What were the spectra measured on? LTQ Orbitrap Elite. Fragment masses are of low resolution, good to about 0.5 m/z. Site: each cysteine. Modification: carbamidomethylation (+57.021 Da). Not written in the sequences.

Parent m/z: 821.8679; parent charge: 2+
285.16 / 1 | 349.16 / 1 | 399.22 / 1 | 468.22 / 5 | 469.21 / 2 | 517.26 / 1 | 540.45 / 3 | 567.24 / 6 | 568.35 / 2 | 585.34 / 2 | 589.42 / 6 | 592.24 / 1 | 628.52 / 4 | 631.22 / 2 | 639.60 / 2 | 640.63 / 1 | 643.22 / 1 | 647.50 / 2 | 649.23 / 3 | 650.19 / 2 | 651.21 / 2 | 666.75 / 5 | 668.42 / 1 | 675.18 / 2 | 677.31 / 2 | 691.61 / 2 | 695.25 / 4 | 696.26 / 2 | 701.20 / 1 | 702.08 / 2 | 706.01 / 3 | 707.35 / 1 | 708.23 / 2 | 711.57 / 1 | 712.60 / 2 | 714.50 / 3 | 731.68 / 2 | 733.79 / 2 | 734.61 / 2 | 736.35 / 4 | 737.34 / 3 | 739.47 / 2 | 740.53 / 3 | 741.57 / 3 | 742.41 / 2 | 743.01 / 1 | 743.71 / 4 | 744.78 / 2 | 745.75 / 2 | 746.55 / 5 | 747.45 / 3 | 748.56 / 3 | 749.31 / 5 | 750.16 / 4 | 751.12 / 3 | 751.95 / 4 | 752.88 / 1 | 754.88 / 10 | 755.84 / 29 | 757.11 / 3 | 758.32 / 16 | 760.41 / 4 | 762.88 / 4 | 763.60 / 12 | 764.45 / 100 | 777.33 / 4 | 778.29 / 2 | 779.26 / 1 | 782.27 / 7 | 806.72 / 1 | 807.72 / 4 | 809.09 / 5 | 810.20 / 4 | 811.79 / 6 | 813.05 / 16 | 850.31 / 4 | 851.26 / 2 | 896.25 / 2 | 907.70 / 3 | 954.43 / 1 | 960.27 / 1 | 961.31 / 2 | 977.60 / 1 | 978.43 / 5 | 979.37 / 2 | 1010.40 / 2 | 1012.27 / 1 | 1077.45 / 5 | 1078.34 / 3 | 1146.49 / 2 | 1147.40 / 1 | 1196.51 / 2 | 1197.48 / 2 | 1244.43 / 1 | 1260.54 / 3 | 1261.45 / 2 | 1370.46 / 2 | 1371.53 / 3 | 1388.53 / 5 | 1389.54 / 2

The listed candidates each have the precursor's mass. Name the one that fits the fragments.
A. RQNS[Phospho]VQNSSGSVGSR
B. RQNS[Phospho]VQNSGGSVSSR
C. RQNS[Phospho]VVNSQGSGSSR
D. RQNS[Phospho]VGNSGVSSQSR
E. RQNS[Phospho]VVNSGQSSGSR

It's B: RQNS[Phospho]VQNSGGSVSSR. Count of matched b and y ions: 12 for A, 15 for B, 11 for C, 10 for D and 9 for E.

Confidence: 99%
Annotation:
813.05: prec-H2O^2
567.24: b5-H3PO4
1077.45: y11
468.22: b4-H3PO4
978.43: y10
1388.53: y14-H3PO4
736.35: y8
850.31: y9
695.25: b6-H3PO4
649.23: y7
1078.34: y11 isotope
1260.54: y13-H3PO4
737.34: y8 isotope
1389.54: y14-H3PO4 isotope
979.37: y10 isotope
1261.45: y13-H3PO4 isotope
1146.49: y12-H3PO4
1196.51: b12-H3PO4
469.21: b4-H3PO4 isotope
1010.40: b10-H3PO4
851.26: y9 isotope
568.35: b5-H3PO4 isotope
1147.40: y12-H3PO4 isotope